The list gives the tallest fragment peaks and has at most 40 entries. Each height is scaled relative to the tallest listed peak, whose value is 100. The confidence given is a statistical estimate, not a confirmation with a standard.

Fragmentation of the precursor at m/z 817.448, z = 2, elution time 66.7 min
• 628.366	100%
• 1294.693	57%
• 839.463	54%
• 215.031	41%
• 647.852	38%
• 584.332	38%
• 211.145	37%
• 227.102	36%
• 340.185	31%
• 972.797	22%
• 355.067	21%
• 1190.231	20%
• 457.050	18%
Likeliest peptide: LPEPSASLPNPPSK[Lactyl]K - doubtful, 35% or anything else - leaning, 65%
Measured neutral mass: 1632.881 Da
Ion assignments: b2 211.145; internal-PE 227.102; b3 340.185; y5 628.366; y12++ 647.852; y7 839.463; y12 1294.693

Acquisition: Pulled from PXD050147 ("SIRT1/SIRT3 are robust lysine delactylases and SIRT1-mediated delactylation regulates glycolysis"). Derived from Homo sapiens. Sample details: strain: HepG2; material: cells; health: hepatoblastoma; genotype: wild type; extract: lysine lactylation peptide enrichment (pan anti-Kla). The protease used was trypsin. Note that the data were acquired on Q Exactive HF with HCD fragmentation.